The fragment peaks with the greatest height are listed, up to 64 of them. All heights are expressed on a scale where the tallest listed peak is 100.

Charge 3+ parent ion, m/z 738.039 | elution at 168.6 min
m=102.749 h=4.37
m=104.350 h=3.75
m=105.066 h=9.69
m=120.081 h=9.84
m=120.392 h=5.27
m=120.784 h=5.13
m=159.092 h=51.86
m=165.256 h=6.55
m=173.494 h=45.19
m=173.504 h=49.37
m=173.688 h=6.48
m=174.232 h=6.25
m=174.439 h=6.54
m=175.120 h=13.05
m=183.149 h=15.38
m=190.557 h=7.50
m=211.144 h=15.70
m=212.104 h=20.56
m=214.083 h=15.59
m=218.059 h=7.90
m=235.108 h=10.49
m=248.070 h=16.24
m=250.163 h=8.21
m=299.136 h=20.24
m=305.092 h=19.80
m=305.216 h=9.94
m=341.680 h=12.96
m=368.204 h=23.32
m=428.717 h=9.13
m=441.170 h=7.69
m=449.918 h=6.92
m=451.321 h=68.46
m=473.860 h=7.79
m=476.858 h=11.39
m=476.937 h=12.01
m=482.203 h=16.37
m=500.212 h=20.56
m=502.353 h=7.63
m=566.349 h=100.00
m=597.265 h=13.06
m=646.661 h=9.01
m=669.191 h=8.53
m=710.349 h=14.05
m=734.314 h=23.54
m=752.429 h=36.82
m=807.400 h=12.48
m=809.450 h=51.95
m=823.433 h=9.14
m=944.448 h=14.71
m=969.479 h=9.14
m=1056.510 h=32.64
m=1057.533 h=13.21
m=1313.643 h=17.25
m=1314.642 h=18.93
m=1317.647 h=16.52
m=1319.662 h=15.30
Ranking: {"FSPNSSNPIIVSC[+57.0215]GWDK[+304.2071]": 0.99}
Molecular formula: C92[13C]7H151N23[15N]2O30S; Theoretical neutral mass: 2211.0955 Da; Bonds covered: 10 of 16; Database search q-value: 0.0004; Protein match: Small ribosomal subunit protein RACK1 (Rack1, P68040); Position in protein: 156-172; Taxon: Mus musculus; Order not fixed by the main ion series: F1-S2, P3-N7, P8-I9
Fragment annotation: [(451.321, "y1"), (566.349, "y2"), (752.429, "y3"), (809.450, "y4"), (969.479, "y5"), (1056.510, "y6"), (235.108, "b2"), (734.314, "b7"), (944.448, "b9"), (1057.533, "b10"), (368.204, "y3-NH3++"), (183.149, "internal PI-CO"), (211.144, "internal PI"), (212.104, "internal PN"), (218.059, "internal C[+57.0215]G"), (248.070, "internal SC[+57.0215]"), (299.136, "internal SPN"), (305.092, "internal SC[+57.0215]G"), (500.212, "internal PNSSN"), (597.265, "internal PNSSNP"), (120.081, "imm F"), (159.092, "imm W"), (305.216, "cleaved tag")]

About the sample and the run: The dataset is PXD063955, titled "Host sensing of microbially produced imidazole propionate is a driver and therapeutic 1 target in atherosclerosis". The sample comes from Mus musculus. Protease used: trypsin. Fragmentation was carried out by HCD, with Orbitrap Fusion as the instrument.